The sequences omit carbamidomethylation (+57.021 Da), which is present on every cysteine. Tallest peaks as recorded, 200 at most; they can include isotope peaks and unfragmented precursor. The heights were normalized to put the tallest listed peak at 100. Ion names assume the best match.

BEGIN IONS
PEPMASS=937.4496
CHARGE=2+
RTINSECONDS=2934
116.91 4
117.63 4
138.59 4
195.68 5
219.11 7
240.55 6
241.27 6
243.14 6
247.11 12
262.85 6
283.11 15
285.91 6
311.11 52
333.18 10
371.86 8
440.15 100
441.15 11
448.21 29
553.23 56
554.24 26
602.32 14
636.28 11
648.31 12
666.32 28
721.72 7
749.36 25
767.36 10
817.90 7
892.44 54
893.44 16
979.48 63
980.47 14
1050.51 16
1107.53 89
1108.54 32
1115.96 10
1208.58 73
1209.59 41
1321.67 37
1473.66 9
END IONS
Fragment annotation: 333.18 = y3, 448.21 = y4, 648.31 = y6, 892.44 = y8, 979.48 = y9, 1050.51 = y10, 1107.53 = y11, 1208.58 = y12, 1321.67 = y13, 311.11 = b2, 440.15 = b3, 553.23 = b4, 666.32 = b5, 767.36 = b6, 247.11 = b2-CH4SO, 602.32 = b5-CH4SO, 749.36 = b6-H2O, 283.11 = a2, 243.14 = internal EL, 441.15 = b3 iso1, 554.24 = b4 iso1, 893.44 = y8 iso1, 1108.54 = y11 iso1, 1209.59 = y12 iso1
Putative peptide: M[Oxidation]YELLTGASPFTVDGEK 0.99
PTMs: oxidation on M1
Formula: C83H128N18O29S
Calculated monoisotopic mass: 1872.8815 Da
Bonds covered: 11 of 16
Species: Homo sapiens
Residues whose order the peaks leave open: M1-Y2, P10-F11, T12-V13, G15-K17

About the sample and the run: Species of origin: Homo sapiens. MS/MS fragmentation: HCD.